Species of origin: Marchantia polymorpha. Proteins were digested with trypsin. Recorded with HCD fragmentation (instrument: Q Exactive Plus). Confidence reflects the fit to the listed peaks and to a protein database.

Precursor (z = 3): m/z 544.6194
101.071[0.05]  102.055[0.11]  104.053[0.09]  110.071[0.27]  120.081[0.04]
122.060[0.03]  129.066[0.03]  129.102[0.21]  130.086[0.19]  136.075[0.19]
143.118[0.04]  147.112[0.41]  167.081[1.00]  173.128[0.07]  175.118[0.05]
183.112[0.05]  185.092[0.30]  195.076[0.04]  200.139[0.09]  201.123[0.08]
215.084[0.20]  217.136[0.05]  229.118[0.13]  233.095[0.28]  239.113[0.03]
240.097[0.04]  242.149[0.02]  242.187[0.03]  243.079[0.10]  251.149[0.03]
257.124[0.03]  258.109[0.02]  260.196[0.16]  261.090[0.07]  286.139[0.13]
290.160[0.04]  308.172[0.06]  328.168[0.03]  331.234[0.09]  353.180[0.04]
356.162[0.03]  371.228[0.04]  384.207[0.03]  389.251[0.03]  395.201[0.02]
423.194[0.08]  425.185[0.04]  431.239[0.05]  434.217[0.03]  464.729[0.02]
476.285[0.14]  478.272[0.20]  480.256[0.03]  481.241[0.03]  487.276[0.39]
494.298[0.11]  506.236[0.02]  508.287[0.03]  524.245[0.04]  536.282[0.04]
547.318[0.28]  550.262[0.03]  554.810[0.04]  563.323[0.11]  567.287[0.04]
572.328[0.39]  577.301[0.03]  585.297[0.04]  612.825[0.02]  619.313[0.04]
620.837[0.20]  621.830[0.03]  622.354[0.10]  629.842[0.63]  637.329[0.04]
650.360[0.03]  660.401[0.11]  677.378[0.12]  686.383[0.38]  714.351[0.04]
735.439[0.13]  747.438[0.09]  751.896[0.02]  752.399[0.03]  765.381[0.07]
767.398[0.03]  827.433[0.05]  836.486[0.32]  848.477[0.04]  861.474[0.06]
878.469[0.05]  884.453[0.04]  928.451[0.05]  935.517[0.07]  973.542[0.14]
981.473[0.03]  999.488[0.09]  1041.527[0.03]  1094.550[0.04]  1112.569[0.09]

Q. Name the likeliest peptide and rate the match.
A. EMLDGLHTLQYAIK [99%]

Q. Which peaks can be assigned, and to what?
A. {"101.071": "immonium Q", "102.055": "a1", "104.053": "immonium M", "110.071": "immonium H", "129.102": "y1-H2O", "130.086": "y1-NH3", "136.075": "immonium Y", "147.112": "y1", "201.123": "internal LD-CO", "229.118": "internal LD", "233.095": "a2", "239.113": "internal HT", "242.149": "internal LQ", "242.187": "y2-H2O", "243.079": "b2-H2O", "251.149": "internal LH", "260.196": "y2", "261.090": "b2", "286.139": "internal LDG", "308.172": "internal GLH", "331.234": "y3", "356.162": "b3-H2O", "478.272": "y8-H2O++", "480.256": "internal HTLQ", "487.276": "y8++", "494.298": "y4", "563.323": "y10-H2O++", "572.328": "y10++", "620.837": "y11-H2O++", "622.354": "y5", "629.842": "y11++", "677.378": "y12-H2O++", "686.383": "y12++", "735.439": "y6", "751.896": "y13++", "752.399": "y13++ M+1", "836.486": "y7", "973.542": "y8"}
Probably mixed in: QQLQSISTSLASLTR, 3+, precursor 544.97. Ions: y1 175.118, b2 257.124, y3 389.251, y4 476.285, y5 547.318, b5 585.297, y6 660.401, y7 747.438, y8 848.477, y9 935.517